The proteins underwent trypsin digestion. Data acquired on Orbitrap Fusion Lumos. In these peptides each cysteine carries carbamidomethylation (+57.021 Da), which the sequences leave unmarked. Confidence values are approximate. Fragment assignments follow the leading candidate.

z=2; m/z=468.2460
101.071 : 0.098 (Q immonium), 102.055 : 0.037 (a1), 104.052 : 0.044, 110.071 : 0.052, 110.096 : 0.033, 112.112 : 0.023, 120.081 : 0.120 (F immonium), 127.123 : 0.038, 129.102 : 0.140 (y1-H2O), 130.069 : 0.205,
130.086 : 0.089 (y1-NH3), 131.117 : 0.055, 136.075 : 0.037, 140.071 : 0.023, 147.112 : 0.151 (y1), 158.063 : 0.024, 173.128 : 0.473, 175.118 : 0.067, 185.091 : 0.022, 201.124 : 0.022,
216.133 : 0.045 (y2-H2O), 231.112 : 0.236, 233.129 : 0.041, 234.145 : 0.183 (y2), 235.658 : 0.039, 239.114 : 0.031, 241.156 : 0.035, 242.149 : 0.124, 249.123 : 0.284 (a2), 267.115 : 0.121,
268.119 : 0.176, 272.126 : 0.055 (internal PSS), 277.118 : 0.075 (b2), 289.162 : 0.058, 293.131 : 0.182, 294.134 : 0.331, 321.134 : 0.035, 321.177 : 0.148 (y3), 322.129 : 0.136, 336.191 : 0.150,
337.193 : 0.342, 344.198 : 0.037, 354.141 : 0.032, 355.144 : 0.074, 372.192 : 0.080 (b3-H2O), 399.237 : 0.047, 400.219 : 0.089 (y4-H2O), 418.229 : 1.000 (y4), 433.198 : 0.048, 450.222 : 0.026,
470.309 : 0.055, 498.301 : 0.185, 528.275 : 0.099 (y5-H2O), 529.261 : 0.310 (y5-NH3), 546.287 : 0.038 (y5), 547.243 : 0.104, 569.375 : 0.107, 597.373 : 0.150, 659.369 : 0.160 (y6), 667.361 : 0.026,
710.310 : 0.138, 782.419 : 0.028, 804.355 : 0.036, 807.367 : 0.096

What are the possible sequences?
EFLQPSSK (confidence 0.99)

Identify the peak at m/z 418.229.
The ion observed at m/z 418.229 is y4. It represents the last 4 residues (PSSK), charge 1+.

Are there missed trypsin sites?
None present.